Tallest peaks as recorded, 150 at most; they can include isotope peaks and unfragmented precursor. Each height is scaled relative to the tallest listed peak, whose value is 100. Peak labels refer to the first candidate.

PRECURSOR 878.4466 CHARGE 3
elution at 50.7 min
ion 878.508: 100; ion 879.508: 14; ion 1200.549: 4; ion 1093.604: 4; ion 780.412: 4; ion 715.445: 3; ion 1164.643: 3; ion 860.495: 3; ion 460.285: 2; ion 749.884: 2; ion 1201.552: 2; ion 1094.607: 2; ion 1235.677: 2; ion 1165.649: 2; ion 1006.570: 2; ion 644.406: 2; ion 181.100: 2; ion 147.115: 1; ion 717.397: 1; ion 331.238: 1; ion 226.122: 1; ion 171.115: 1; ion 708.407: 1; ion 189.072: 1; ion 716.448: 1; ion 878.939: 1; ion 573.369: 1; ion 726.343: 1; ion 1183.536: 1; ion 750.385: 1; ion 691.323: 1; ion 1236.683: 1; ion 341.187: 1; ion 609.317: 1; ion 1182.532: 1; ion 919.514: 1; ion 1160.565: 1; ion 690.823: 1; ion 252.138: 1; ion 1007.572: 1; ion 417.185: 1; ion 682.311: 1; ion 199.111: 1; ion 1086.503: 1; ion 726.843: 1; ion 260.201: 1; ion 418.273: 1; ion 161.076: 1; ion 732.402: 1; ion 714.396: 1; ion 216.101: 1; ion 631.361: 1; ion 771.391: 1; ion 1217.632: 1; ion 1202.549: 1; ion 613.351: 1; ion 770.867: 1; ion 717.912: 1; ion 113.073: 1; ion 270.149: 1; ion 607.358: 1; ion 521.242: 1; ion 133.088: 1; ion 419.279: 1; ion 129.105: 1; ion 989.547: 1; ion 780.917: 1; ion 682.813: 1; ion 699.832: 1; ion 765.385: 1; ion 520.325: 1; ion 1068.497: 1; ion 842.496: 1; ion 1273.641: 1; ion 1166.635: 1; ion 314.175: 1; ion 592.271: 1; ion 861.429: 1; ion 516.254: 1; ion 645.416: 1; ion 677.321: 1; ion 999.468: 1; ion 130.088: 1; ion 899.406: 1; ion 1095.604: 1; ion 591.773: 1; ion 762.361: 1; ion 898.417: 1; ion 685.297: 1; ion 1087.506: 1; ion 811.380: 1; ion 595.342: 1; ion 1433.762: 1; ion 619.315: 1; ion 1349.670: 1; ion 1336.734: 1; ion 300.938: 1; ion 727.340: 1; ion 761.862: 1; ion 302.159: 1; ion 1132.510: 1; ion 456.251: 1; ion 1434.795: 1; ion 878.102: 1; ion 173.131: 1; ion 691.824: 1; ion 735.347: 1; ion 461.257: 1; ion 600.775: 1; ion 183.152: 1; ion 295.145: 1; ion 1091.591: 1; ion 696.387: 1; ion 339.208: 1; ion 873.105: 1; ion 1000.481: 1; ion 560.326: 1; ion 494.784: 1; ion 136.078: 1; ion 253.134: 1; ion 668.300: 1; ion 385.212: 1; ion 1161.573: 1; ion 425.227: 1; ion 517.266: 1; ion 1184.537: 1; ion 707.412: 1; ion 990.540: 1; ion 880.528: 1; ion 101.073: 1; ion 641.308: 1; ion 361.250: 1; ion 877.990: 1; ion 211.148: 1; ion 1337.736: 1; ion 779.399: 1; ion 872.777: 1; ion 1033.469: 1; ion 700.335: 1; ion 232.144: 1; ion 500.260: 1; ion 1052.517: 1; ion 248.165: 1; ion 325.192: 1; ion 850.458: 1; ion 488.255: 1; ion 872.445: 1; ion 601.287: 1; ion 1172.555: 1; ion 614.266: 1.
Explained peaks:
mz,ion
147.115,y1+
260.201,y2+
331.238,y3+
460.285,y4+
573.369,y5+
644.406,y6+
715.445,y7+
1006.570,y9+
1093.604,y10+
1164.643,y11+
1235.677,y12+
1336.734,y13+
1433.762,y14+
717.397,y14++
189.072,b2+
302.159,b3+
417.185,b4+
516.254,b5+
811.380,b8+
898.417,b9+
999.468,b10+
1086.503,b11+
1200.549,b12+
600.775,b12++
699.832,b14++
735.347,b15++
770.867,b16++
129.105,y1-H2O+
130.088,y1-NH3+
860.495,y8-H2O+
989.547,y9-NH3+
494.784,y9-H2O++
1068.497,b11-H2O+
1182.532,b12-H2O+
1183.536,b12-NH3+
591.773,b12-H2O++
592.271,b12-NH3++
690.823,b14-H2O++
691.323,b14-NH3++
726.343,b15-H2O++
761.862,b16-H2O++
762.361,b16-NH3++
161.076,a2+
1172.555,a12+
872.445,parent-H2O+++
171.115,int(VA)
181.100,int(PT-H2O)
199.111,int(PT)
216.101,int(SQ)
252.138,int(PTA-H2O)
270.149,int(PTA)
314.175,int(AIE)
341.187,int(PTAA)
385.212,int(AAIE)
101.073,imm(Q)
136.078,imm(Y)
645.416,y6+ M+1
691.824,b14-NH3++ M+1
700.335,b14++ M+1
716.448,y7+ M+1
726.843,b15-H2O++ M+1
727.340,b15-H2O++ M+2
872.777,parent-H2O+++ M+1
873.105,parent-H2O+++ M+2
1007.572,y9+ M+1
1087.506,b11+ M+1
1094.607,y10+ M+1
1095.604,y10+ M+2
1165.649,y11+ M+1
1184.537,b12-NH3+ M+1
1201.552,b12+ M+1
1202.549,b12+ M+2
1236.683,y12+ M+1
1337.736,y13+ M+1
Candidate: GMIDVASHSTSNPTAASQYAAIEALK
Match probability: 99%
Molecular formula: C112H181N31O40S; Monoisotopic mass: 2632.2803 Da; Share of listed intensity explained: 32%; Bonds covered: 21 of 25; Source protein: Aminotransferase (CKN69_10395, A0A7Z8CXB5); Organism: Carnobacterium divergens; Neutral mass: 2632.318 Da; Order taken from the database: G1-M2, A6-H8, Q18-Y19

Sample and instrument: Experimental condition: material: bacterial cells; medium: meat simulation medium; time: exponential growth phase. Digestion: trypsin. Note that the data were acquired on Q Exactive HF-X with HCD fragmentation.